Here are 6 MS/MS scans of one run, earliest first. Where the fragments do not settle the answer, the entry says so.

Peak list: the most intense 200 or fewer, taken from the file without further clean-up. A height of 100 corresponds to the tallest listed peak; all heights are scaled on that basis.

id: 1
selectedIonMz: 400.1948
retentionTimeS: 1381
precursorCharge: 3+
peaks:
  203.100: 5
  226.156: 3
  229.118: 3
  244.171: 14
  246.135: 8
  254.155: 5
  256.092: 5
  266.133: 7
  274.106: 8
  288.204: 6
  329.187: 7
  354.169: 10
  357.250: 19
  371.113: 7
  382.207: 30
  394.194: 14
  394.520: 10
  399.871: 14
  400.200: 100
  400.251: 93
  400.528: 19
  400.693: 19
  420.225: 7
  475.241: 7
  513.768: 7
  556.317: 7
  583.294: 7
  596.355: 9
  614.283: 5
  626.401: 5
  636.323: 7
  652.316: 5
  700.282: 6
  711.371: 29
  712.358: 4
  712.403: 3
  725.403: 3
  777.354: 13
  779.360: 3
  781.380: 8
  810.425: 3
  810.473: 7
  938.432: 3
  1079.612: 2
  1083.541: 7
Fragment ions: no ion series assigned
Proposed sequence: not identified

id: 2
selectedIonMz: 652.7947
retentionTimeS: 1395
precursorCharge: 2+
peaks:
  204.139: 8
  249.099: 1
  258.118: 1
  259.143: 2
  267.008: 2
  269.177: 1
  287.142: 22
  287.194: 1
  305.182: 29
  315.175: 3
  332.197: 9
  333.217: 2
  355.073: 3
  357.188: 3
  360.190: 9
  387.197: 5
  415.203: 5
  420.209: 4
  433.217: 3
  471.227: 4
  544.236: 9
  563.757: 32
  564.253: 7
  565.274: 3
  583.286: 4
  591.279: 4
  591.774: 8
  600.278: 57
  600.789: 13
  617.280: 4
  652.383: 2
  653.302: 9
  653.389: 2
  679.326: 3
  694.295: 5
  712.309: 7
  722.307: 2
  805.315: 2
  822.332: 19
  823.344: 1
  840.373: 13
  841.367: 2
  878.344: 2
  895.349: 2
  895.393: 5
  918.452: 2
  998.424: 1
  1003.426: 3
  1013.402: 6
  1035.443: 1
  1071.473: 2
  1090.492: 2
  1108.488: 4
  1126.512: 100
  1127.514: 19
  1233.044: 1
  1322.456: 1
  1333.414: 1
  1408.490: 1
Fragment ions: no ion series assigned
Proposed sequence: not identified

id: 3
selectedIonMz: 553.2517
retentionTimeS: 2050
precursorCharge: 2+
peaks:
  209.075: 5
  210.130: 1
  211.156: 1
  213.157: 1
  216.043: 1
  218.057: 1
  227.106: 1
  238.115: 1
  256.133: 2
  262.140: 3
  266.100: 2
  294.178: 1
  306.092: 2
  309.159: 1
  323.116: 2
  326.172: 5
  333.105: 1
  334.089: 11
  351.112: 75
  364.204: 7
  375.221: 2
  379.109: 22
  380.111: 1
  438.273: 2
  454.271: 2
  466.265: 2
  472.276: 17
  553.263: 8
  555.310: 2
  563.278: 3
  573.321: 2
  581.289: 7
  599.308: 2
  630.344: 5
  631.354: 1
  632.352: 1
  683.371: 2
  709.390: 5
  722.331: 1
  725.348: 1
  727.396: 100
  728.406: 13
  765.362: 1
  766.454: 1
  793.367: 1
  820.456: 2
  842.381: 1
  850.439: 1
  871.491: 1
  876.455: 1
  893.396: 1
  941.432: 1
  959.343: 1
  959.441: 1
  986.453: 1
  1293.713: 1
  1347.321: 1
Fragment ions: no ion series assigned
Proposed sequence: unassigned

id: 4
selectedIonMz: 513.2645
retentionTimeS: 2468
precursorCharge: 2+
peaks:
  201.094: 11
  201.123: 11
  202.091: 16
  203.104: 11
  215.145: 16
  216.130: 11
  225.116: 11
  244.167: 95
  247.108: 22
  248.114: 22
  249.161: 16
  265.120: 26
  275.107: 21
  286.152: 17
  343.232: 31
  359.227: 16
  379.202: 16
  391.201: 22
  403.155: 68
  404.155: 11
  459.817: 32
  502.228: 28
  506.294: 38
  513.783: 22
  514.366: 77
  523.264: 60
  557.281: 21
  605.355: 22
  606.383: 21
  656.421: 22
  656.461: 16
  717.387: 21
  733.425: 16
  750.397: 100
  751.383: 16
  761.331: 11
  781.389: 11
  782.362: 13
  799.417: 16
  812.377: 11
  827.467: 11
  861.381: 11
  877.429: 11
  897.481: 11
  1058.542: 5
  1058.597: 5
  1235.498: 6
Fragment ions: y2 (244.167); y3 (343.232); y4 (506.294); y5 (605.355); y6 (733.425); b6 (782.362); b2-18 (275.107); b3-18 (403.155); b4-18 (502.228); a2 (265.120); b3-18 13C (404.155)
Proposed sequence: EYQVYVPK
Match probability: 85%
Intensity explained: 33%; Residues the ladder does not order: E1-Y2, P7-K8

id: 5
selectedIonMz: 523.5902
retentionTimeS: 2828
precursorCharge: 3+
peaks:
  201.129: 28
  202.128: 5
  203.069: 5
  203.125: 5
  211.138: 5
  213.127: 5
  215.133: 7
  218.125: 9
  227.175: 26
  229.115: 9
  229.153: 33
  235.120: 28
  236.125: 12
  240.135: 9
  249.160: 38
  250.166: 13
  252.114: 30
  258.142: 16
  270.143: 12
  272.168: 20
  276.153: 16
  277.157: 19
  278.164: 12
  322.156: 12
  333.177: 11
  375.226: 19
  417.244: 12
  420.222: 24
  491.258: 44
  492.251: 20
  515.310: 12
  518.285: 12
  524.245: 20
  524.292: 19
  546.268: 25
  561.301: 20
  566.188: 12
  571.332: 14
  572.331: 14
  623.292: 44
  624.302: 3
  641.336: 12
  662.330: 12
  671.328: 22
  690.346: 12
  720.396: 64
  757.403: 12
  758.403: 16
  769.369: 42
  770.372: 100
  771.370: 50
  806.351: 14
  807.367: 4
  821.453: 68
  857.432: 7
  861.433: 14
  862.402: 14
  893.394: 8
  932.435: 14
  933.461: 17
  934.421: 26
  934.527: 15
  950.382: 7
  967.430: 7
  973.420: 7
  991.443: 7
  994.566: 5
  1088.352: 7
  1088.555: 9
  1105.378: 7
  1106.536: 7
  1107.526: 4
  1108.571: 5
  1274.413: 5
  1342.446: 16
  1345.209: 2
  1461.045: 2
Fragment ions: no ion series assigned
Proposed sequence: not identified

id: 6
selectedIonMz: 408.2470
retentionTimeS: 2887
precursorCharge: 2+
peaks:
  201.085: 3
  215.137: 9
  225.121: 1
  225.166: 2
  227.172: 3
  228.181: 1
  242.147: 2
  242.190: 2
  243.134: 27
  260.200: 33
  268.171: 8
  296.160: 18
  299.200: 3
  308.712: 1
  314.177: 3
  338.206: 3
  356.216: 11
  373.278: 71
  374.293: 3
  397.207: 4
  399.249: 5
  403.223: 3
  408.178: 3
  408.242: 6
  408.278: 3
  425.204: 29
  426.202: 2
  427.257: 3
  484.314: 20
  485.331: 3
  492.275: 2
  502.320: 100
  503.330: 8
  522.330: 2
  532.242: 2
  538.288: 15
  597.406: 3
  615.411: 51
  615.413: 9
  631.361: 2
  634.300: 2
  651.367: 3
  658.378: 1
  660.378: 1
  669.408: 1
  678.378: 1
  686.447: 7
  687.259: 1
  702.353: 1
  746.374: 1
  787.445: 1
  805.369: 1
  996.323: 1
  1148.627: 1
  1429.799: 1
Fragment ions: y2 (260.200); y3 (373.278); y4 (502.320); y5 (615.411); y6 (686.447); b2 (201.085); b3 (314.177); y4-18 (484.314); y5-18 (597.406); y5-18(2+) (299.200); y6-17 (669.408); b3-18 (296.160); b4-18 (425.204); b5-18 (538.288); b6-18 (651.367); p-18(2+) (399.249); int. LE (243.134); int. LEL-18 (338.206); int. LEL (356.216); int. ALEL (427.257)
Proposed sequence: EALELLK
Match probability: 40%
Other candidates: EALELIK 40%

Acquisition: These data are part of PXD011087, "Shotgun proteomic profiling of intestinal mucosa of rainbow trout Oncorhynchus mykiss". Sample species: Oncorhynchus mykiss. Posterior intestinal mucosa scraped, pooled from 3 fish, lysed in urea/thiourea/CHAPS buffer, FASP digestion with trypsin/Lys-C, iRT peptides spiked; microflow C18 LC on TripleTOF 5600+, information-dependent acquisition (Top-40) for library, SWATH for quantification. Experimental condition: material: posterior intestinal mucosa; treatment: Yersinia ruckeri biotype 2 (A7959-11) bath exposure; time: 3 days post exposure; extract: FASP tryptic digest. Digestion was done with trypsin. Data were collected on TripleTOF 5600.